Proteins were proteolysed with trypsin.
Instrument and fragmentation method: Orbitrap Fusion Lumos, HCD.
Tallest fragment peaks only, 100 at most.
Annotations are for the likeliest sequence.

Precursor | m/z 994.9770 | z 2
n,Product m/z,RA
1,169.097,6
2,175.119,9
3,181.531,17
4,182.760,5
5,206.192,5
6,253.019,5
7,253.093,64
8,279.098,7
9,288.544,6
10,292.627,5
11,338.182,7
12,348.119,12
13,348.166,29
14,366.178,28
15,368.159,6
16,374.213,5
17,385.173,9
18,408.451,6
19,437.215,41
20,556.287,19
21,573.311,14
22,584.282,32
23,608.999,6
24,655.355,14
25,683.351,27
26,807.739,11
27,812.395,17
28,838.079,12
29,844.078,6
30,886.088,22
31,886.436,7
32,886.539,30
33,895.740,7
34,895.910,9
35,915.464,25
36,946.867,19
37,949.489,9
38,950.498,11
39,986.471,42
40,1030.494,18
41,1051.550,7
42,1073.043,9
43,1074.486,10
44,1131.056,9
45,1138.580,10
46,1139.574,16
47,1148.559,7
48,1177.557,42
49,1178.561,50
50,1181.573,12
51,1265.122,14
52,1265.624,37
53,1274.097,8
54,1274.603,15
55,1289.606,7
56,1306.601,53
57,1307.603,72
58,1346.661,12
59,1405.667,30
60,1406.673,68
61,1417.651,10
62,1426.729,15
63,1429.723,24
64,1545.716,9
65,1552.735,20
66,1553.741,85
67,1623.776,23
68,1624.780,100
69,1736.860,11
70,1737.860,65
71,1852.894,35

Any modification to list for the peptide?
None.

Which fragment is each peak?
y1	175.119
b2	253.093
a3	338.182
b3-H2O	348.166
b3	366.178
y4	374.213
b4	437.215
y6-NH3	556.287
y6	573.311
b5	584.282
y7-NH3	655.355
b6	683.351
b7	812.395
y9	915.464
parent-NH3 2+	986.471
y10	1030.494
b9	1074.486
y11	1177.557
y11 M+1	1178.561
y12	1306.601
y12 M+1	1307.603
y13	1405.667
y14	1552.735
y15	1623.776
y16	1736.860

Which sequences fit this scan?
1. HDIAFVEFDNEVQAGAAR: secure

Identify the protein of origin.
U1 small nuclear ribonucleoprotein A (SNRPA, P09012), residues 244 to 261.

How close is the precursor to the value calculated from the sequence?
Error in ppm: +0.3 (calculated m/z 994.9767).

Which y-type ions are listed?
y1, y4, y6, y9, y10, y11, y12, y13, y14, y15 and y16.

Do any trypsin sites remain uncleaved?
Zero.